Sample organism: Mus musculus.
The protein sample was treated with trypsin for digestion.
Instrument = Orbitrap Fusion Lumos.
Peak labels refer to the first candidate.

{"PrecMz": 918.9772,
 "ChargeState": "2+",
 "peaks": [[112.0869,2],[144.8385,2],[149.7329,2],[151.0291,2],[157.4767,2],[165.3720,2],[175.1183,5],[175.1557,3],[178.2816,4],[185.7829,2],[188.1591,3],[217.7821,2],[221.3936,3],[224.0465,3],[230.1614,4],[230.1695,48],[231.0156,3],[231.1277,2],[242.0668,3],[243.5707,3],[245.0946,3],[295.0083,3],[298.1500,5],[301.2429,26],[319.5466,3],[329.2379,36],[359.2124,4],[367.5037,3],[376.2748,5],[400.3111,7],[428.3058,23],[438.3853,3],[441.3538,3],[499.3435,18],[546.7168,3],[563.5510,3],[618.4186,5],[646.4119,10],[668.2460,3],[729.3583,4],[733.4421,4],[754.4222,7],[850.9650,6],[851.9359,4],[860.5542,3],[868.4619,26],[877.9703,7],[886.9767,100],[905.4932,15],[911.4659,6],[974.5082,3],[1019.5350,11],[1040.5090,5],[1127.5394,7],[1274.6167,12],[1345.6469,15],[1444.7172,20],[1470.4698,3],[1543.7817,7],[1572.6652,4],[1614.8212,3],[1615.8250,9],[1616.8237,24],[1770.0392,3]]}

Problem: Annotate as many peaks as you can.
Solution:
886.98	prec-CH4SO^2
230.17	whole tag
329.24	b1
868.46	y9-CH4SO
301.24	a1
428.31	b2
1444.72	y15-CH4SO
499.34	b3
1345.65	y14-CH4SO
905.49	b7
1274.62	y13-CH4SO
1019.54	b8
646.41	b4
1127.54	y12-CH4SO
400.31	a2
754.42	y8-CH4SO
175.12	y1
1040.51	y11-CH4SO
618.42	a4
733.44	b5
112.09	imm. R-NH3

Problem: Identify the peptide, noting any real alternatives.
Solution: [+229.1629]-VVAFSGDNPASLAGM[+15.9949]R - secure, 99%

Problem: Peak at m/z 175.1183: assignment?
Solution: That's y1 at m/z 175.1183, in other words the last residue (R), charge 1+.

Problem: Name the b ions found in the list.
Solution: b1, b2, b3, b4, b5, b7 and b8.

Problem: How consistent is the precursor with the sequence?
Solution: Theoretical m/z 918.9774; mass error -0.2 ppm.